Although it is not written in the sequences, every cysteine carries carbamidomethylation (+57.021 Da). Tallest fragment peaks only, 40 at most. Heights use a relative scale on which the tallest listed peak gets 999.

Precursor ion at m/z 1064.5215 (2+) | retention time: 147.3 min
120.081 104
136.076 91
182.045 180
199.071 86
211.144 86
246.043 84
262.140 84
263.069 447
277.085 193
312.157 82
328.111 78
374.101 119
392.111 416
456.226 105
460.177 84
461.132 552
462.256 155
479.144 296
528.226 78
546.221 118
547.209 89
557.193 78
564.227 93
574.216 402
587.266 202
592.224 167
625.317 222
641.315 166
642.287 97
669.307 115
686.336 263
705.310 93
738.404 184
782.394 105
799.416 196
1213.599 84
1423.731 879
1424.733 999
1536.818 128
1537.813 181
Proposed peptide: DM(ox)ESLLPLMNMVIYSIDK
Assignment confidence: 0.99
Monoisotopic mass: 2127.0302 Da
Precursor mass error: -0.8 ppm
Share of listed intensity explained: 83%
Cleavages seen: 10 of 17
Protein: PAT complex subunit CCDC47 (Ccdc47, Q9D024)
Protein positions: 375-392
Peak annotations:
- y12 13C, 1424.733
- y12, 1423.731
- b4-H2O, 461.132
- b2, 263.069
- b3, 392.111
- b5-H2O, 574.216
- b4, 479.144
- int PLMNMV, 686.336
- y5, 625.317
- int PLMNM, 587.266
- int M(ox)E, 277.085
- y6, 738.404
- y13 13C, 1537.813
- b5, 592.224
- b6-CH4SO, 641.315
- y4, 462.256
- y13, 1536.818
- b3-H2O, 374.101
- int PLMN, 456.226
- b6, 705.310
- immonium Y, 136.076
- int LP, 211.144
- b2-CH4SO, 199.071
- y10, 1213.599
- y2, 262.140
- b3-CH4SO, 328.111
- b5-CH4SO, 528.226

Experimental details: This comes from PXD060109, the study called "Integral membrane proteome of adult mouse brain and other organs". The sample was obtained from Mus musculus. Label-free quantitative proteomics of integral membrane fractions from brain and other organs of adult wild-type mice, used to compare the abundance of calcium transport systems (PMCA, NCX, SERCA) across tissues. There is one run per tissue. Conditions of this sample: genotype: wild type; material: intestine; extract: integral membrane fraction (carbonate-extracted); time: adult. enzyme=trypsin.